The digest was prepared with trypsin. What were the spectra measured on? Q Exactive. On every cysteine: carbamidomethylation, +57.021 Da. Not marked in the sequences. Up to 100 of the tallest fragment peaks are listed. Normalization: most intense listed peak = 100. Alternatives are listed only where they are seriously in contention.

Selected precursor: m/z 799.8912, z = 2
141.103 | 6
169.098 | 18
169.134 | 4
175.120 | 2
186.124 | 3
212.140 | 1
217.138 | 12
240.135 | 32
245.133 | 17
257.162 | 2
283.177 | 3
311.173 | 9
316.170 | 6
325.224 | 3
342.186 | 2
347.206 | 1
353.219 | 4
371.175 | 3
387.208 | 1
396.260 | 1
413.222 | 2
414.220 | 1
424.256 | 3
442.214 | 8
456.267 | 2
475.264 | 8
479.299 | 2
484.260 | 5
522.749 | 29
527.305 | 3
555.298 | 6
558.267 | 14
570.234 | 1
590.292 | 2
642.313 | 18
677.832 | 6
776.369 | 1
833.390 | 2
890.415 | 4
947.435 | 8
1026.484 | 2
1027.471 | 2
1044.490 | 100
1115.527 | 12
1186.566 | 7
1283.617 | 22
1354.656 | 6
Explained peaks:
| m/z | ion |
|---|---|
| 175.120 | y1 |
| 347.206 | y3 |
| 475.264 | y4 |
| 590.292 | y5 |
| 776.369 | y6 |
| 833.390 | y7 |
| 890.415 | y8 |
| 947.435 | y9 |
| 1044.490 | y10 |
| 522.749 | y10 2+ |
| 1115.527 | y11 |
| 558.267 | y11 2+ |
| 1186.566 | y12 |
| 1283.617 | y13 |
| 642.313 | y13 2+ |
| 1354.656 | y14 |
| 677.832 | y14 2+ |
| 245.133 | b2 |
| 316.170 | b3 |
| 413.222 | b4 |
| 484.260 | b5 |
| 555.298 | b6 |
| 1026.484 | y10-H2O |
| 1027.471 | y10-NH3 |
| 217.138 | a2 |
| 456.267 | a5 |
| 527.305 | a6 |
| 141.103 | int. AP-CO |
| 169.098 | int. AP |
| 240.135 | int. APA |
| 311.173 | int. APAA |
| 371.175 | int. MAPA |
| 570.234 | int. PGGGWD |
Likeliest peptide: IMAPAAPGGGWDQTAR
ID confidence: very strong, 99%
Modified residues: none
Monoisotopic mass: 1597.7671 Da
Mass error: +0.5 ppm
Intensity explained: 91%
Cleavages seen: 13 of 15
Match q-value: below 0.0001
Observed mass: 1597.768 Da
Residues whose order the peaks leave open: I1-M2, T14-A15